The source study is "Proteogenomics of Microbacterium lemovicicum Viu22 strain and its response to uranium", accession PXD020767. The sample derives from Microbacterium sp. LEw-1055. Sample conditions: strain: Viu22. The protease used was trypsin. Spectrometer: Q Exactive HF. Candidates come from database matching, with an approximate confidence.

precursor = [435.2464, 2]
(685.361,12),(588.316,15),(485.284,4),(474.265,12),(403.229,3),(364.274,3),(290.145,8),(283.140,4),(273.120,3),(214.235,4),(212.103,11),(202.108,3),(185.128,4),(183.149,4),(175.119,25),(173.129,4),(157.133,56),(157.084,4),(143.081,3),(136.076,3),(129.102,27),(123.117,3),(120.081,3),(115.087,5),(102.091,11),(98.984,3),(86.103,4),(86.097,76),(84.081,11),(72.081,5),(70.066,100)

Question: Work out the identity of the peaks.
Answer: 70.07: imm P, 86.10: imm L/I, 157.13: a2, 175.12: y1, 685.36: y6, 474.27: y4, 212.10: int. PN, 290.15: y2, 283.14: int. PNA, 185.13: b2, 403.23: y3, 273.12: y2-NH3

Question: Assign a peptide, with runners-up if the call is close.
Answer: ALPNAIDR (0.99)